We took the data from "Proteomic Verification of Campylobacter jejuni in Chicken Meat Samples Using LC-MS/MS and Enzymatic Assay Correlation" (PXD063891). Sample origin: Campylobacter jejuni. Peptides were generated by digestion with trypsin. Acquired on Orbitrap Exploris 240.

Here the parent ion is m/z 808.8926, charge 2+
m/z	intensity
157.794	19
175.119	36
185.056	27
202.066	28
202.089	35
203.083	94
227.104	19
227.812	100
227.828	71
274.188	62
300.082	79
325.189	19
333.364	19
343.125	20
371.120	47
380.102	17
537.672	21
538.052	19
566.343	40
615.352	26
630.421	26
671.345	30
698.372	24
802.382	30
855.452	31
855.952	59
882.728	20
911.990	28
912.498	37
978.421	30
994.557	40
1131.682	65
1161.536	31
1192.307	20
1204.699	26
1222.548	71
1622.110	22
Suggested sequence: LADGVEMVMPGENVR
Confidence: strong
Modified residues: none | Formula: C67H113N19O23S2 | Theoretical neutral mass: 1615.7698 Da | Precursor error: +0.5 ppm | Protein's organism: Campylobacter jejuni | Neutral mass: 1615.771 Da
Interpreted peaks: 175.119 y(1); 274.188 y(2); 671.345 y(6); 802.382 y(7); 1161.536 y(10)